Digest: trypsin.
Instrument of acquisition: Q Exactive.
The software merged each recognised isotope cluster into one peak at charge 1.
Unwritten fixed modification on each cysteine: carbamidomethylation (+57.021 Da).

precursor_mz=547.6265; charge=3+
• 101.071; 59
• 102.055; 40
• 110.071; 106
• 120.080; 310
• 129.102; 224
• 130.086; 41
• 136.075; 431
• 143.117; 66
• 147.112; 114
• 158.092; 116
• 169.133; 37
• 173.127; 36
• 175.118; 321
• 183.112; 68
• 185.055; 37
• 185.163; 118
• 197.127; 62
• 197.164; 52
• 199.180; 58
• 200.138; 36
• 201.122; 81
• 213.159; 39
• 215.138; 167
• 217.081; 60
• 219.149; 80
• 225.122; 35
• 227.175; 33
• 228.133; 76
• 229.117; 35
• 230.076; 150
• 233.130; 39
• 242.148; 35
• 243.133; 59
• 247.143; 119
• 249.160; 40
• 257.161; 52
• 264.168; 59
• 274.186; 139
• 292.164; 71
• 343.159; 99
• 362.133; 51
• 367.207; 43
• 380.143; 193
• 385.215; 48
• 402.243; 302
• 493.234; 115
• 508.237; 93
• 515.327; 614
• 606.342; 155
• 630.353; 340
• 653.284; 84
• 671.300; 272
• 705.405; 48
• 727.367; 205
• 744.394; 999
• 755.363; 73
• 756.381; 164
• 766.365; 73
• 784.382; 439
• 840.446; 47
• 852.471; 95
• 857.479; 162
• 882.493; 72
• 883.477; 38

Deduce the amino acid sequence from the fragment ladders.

The neutral mass calculated from the precursor m/z 547.6265 and charge 3+ is 1639.858 Da.

Beginning at water plus a proton (19.018), read the y ions from the C-terminus:
y1 175.118: +156.100 = R
y2 274.186: +99.068 = V
y3 402.243: +128.057 = Q
y4 515.327: +113.084 = L/I
y5 630.353: +115.026 = D
y6 744.394: +114.041 = N
y7 857.479: +113.085 = L/I
Step from the last y ion to MH+: 783.39 = unidentified residues

For the b series, read from the N-terminus and start from a proton (1.007):
b2 292.164: +291.157 = possibly K + Y
b4 508.237: +216.073 = possibly D + T, or E + S
b5 671.300: +163.063 = Y
b6 784.382: +113.082 = L/I

These singly charged ions give only part of the sequence: (291.157 Da)(216.073 Da)YLLNDLQVR. I and L are not distinguished.

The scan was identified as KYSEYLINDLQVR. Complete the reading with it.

291.157 Da is KY, whose residues add up to 291.158.
216.073 Da is SE, whose residues add up to 216.075.
Peptide mass: 1639.857 Da (calculated).

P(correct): 0.99
Annotation: 744.394 y6; 515.327 y4; 784.382 b6; 136.075 Y immonium; 630.353 y5; 175.118 y1; 402.243 y3; 671.300 b5; 727.367 y6-NH3; 380.143 internal YSE; 857.479 y7; 230.076 internal ND; 274.186 y2; 158.092 y1-NH3; 343.159 internal IND; 508.237 b4; 653.284 b5-H2O; 201.122 internal DL-CO; 228.133 internal IN; 766.365 b6-H2O; 292.164 b2; 217.081 internal SE; 101.071 Q immonium; 264.168 a2; 199.180 internal LI-CO; 257.161 y2-NH3; 362.133 internal YSE-H2O; 385.215 y3-NH3; 840.446 y7-NH3; 102.055 E immonium; 200.138 internal IN-CO; 229.117 internal DL; 242.148 internal LQ; 227.175 internal LI